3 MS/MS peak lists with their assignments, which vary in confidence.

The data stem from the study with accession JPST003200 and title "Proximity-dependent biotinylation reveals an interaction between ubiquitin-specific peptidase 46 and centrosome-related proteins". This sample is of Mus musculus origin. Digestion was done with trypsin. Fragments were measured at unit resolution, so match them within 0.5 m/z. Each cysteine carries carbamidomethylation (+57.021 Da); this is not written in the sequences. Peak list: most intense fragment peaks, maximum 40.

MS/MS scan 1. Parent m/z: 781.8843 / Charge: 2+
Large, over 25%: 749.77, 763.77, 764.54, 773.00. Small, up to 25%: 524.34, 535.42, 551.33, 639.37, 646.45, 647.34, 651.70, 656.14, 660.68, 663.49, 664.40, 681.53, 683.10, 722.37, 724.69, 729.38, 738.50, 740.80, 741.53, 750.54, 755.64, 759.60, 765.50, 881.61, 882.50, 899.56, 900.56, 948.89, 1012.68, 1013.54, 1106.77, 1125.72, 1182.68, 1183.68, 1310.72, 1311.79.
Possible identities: {"NHQ[Deamidated]GLLLM[Oxidation]DTTFR": "55%", "N[Deamidated]HQGLLLM[Oxidation]DTTFR": "40%"}
Explained peaks (top candidate): p-H2O 2+ at 773.00; y10 at 1182.68; y8 at 1012.68; y7 at 899.56; y10 isotope at 1183.68; y4 at 524.34; y8 isotope at 1013.54; b6 at 664.40; y5 at 639.37; b6-NH3 at 647.34; y7 isotope at 900.56; b6-H2O at 646.45; b5 at 551.33; y9 at 1125.72

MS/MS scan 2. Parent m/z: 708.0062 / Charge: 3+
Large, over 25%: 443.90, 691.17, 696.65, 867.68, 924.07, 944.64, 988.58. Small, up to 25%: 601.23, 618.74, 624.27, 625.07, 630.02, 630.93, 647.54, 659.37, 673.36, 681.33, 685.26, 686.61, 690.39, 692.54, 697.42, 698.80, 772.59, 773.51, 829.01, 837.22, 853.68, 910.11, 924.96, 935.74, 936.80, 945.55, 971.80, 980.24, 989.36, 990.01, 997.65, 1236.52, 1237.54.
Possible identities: {"FSSQEAASSFGDDRLLIEK + a sodium ion in place of a proton (+21.982 Da) (site open)": "40%"}
Explained peaks: y7 2+ at 443.90; b17 2+ at 924.07; y17 2+ at 944.64; b16 2+ at 867.68; y12 2+ at 690.39; b12 at 1236.52; b12 2+ at 618.74; b12 isotope at 1237.54; y15 2+ at 837.22; b5 at 601.23

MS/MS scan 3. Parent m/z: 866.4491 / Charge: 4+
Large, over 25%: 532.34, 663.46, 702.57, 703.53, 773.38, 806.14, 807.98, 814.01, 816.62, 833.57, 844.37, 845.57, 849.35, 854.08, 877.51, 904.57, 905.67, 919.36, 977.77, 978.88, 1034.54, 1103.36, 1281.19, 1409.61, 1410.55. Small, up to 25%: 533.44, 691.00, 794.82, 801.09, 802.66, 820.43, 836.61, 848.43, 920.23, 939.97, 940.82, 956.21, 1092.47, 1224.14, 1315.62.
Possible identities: {"LQVEHPCTEMVADVNLPAAQ[Deamidated]LQIAMGIPLFR": "35%", "LQVEHPCTEMVADVNLPAAQLQIAMGIPLFR with an M+1 precursor": "15%", "LQ[Deamidated]VEHPCTEMVADVNLPAAQLQIAMGIPLFR": "15%", "LQVEHPCTEMVADVNLPAAQLQ[Deamidated]IAMGIPLFR": "10%"}
Explained peaks (top candidate): b16 2+ at 919.36; y4 at 532.34; b26 2+ at 1409.61; b20 2+ at 1103.36; y6 at 702.57; y15 2+ at 814.01; y7 at 833.57; y7-NH3 at 816.62; y19 2+ at 1034.54; y8 at 904.57; b24 2+ at 1315.62; y4 isotope at 533.44